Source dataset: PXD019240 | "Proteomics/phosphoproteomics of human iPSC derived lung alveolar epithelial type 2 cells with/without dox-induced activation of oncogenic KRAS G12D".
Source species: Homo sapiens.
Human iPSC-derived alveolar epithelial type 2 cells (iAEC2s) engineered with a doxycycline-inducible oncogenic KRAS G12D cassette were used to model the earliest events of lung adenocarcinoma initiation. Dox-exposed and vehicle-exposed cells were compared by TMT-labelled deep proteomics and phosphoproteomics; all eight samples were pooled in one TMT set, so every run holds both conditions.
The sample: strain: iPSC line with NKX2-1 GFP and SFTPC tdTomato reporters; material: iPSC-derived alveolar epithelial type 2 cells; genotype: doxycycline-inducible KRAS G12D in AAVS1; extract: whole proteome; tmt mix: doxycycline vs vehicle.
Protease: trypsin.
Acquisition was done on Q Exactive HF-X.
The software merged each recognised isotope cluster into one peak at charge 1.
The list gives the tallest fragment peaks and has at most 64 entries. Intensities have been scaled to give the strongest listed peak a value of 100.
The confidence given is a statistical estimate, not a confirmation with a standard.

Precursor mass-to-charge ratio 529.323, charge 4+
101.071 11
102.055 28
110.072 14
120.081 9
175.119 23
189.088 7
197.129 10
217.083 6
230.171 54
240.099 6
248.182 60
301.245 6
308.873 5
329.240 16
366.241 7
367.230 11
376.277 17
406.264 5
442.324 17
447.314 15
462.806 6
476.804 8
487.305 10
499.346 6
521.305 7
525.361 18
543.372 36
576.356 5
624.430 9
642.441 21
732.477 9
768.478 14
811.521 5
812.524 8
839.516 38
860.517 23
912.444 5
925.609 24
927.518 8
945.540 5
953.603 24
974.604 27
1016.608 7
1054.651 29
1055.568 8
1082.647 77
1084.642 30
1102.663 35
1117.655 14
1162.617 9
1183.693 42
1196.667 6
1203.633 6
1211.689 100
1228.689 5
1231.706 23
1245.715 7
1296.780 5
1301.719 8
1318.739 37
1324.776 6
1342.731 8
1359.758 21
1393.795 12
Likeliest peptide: (tmt)-VLTVINQTQK(tmt)ENLR
How sure: firm, 99%
Modified residues: a TMT 6/10/11-plex tag on the N-terminus and a TMT 6/10/11-plex tag on K10
Formula: C87[13C]8H166N24[15N]2O27
Bond coverage: 9 of 13
Source protein: Large ribosomal subunit protein uL29 (RPL35, P42766)
Neutral mass: 2113.263 Da
Stretches of unproven order: Q9-L13
Annotated peaks:
mz,ion
101.071,imm(Q)
102.055,imm(E)
175.119,y1
230.171,whole tag
301.245,a1
329.240,b1
442.324,b2
525.361,b3-H2O
543.372,b3
624.430,b4-H2O
642.441,b4
1016.608,y6
1117.655,y7
1228.689,y8-NH3
1245.715,y8
1342.731,y9-NH3
1359.758,y9